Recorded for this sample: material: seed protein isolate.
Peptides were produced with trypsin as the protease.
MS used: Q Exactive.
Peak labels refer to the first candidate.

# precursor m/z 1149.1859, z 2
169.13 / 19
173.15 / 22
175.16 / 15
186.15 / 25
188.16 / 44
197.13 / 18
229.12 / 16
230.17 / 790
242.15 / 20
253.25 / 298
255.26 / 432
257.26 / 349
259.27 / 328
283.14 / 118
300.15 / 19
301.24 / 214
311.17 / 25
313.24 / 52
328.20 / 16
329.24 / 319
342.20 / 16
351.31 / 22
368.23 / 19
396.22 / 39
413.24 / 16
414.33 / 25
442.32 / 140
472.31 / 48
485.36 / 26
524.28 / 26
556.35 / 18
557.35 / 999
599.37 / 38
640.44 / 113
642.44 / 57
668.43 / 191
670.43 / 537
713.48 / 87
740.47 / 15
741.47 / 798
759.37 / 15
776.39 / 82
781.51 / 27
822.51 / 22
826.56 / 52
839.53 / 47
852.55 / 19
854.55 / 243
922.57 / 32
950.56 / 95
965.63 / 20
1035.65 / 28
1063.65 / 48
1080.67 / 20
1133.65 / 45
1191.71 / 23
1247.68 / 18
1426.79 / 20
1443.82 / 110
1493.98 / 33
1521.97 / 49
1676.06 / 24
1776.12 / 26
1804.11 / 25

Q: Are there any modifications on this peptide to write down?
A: Yes; a TMT 6/10/11-plex tag on the N-terminus and a TMT 6/10/11-plex tag on K10.

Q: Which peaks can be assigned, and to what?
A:
776.39 y7+
1133.65 y8+ +K[+229.1629]
1443.82 y11+ +PVN
329.24 b1+ +[+229.1629]-V
442.32 b2+ +L
557.35 b3+ +D
670.43 b4+ +L
741.47 b5+ +A
854.55 b6+ +I
1521.97 b10+
1676.06 b12+ +PG
1804.11 b13+ +Q
759.37 y7-NH3+
1426.79 y11-NH3+
301.24 a1+
414.33 a2+
642.44 a4+
713.48 a5+
826.56 a6+
1493.98 a10+
1776.12 a13+
169.13 int(PV-CO)
197.13 int(PV)
229.12 int(LD)
242.15 int(QL)
283.14 int(PGQ)
300.15 int(DLA)
311.17 int(PVN)
342.20 int(LDL)
396.22 int(PGQL)
472.31 int(NK[+229.1629])
524.28 int(PGQLQ)
668.43 int(PVNK[+229.1629])
822.51 int(PVNK[+229.1629]PG)
230.17 tag ion

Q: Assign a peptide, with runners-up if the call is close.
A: [+229.1629]-VLDLAIPVNK[+229.1629]PGQLQSF, 0.99

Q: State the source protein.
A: Provicilin (P02854, Pisum sativum), residues 133 to 149 (shared; other genes: 6).